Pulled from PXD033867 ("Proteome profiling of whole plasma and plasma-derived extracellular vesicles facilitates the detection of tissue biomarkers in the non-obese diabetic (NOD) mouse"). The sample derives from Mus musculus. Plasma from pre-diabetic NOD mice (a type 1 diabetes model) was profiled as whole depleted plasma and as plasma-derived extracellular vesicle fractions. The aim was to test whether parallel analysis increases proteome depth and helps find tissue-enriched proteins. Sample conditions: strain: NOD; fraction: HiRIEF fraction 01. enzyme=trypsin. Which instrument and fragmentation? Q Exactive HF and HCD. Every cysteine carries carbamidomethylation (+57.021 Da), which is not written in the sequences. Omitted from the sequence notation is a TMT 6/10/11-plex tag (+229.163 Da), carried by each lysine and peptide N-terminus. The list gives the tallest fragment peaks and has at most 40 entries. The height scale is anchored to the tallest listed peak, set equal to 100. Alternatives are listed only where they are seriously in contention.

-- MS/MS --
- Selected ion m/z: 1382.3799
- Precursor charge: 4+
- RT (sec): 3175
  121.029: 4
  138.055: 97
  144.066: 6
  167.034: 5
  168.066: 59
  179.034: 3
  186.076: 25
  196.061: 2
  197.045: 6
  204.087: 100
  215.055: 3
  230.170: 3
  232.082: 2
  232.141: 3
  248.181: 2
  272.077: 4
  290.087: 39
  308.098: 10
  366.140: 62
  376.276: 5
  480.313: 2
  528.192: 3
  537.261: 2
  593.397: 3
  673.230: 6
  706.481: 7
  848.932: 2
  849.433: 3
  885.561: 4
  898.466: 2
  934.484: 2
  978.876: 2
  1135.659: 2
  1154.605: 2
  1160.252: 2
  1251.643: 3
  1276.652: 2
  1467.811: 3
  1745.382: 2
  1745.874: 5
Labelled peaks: nothing assigned
Plausible peptides: no confident match